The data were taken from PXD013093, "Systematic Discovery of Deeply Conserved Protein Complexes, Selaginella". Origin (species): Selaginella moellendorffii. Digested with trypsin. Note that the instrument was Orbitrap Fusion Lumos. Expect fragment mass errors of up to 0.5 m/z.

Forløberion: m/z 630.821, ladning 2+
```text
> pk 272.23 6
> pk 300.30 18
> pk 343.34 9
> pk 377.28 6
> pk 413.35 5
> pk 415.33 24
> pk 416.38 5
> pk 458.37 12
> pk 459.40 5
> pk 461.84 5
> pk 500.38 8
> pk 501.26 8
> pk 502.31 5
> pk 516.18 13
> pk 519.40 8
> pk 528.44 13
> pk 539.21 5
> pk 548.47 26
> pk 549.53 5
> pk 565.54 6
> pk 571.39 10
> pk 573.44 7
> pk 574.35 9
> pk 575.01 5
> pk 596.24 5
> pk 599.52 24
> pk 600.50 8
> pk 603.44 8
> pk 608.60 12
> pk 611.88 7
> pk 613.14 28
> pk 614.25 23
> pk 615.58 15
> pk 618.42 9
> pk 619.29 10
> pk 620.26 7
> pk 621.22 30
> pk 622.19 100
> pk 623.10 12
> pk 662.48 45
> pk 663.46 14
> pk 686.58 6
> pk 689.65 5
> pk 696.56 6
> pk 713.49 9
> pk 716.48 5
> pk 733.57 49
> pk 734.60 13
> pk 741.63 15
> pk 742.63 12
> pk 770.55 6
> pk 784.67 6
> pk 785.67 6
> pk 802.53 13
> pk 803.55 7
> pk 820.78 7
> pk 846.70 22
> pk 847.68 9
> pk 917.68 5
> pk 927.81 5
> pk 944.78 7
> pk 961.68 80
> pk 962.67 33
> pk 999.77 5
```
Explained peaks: y3 (377.28); y5 (548.47); y6 (662.48); y7 (733.57); y8 (846.70); y9 (961.68); y10 2+ (574.35); b2 (300.30); b3 (415.33); b4 (528.44); b5 (599.52); b6 (713.49); b7 (770.55); y7-NH3 (716.48); b6-NH3 (696.56); a4 (500.38); parent-H2O 2+ (622.19); b3 M+1 (416.38); y5 M+1 (549.53); b5 M+1 (600.50); y6 M+1 (663.46); y7 M+1 (734.60); y8 M+1 (847.68); y9 M+1 (962.67)
Candidate peptides:
1) LWDLANGNTTR, probability 0.99
Monoisotopic mass: 1259.6258 Da
Intensity explained: 59%
Bonds covered: 8 of 10